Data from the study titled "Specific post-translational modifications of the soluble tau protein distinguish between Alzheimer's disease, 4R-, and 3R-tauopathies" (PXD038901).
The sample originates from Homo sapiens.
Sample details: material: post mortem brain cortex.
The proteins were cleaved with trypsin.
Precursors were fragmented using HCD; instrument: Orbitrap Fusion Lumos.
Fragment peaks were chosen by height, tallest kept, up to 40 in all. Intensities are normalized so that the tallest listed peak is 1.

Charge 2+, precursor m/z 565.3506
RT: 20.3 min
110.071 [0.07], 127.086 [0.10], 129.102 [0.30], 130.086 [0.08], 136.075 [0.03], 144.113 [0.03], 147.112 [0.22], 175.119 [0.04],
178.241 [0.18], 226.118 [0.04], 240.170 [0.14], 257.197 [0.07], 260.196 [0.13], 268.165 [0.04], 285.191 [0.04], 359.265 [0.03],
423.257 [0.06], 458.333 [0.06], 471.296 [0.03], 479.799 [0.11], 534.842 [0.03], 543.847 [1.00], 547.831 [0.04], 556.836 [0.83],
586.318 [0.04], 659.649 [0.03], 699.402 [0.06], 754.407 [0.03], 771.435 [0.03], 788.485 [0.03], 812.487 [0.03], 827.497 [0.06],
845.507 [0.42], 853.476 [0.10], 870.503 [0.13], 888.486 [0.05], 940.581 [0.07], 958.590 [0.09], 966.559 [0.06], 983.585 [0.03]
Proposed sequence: K(carb)LGSKDVVIK - 50%; or (carb)-KLGSKDVVIK - 40%
These differ only in where the modification sits.
Protein match: Succinate--CoA ligase [ADP-forming] subunit beta, mitochondrial (SUCLA2, Q9P2R7); Protein positions: 89-98; Organism: Homo sapiens; Measured neutral mass: 1128.687 Da
Identified fragments (first sequence):
m/z 556.836: p-NH3^2+
m/z 845.507: y(8)
m/z 129.102: y(1)-H2O
m/z 147.112: y(1)
m/z 870.503: b(8)
m/z 260.196: y(2)
m/z 479.799: y(9)^2+
m/z 853.476: b(8)-NH3
m/z 958.590: y(9)
m/z 130.086: y(1)-NH3
m/z 257.197: a(2)
m/z 940.581: y(9)-H2O
m/z 966.559: b(9)-NH3
m/z 827.497: y(8)-H2O
m/z 458.333: y(4)
m/z 423.257: y(8)^2+
m/z 285.191: b(2)
m/z 268.165: b(2)-NH3
m/z 983.585: b(9)
m/z 359.265: y(3)
m/z 771.435: b(7)
m/z 144.113: a(1)
m/z 788.485: y(7)
m/z 754.407: b(7)-NH3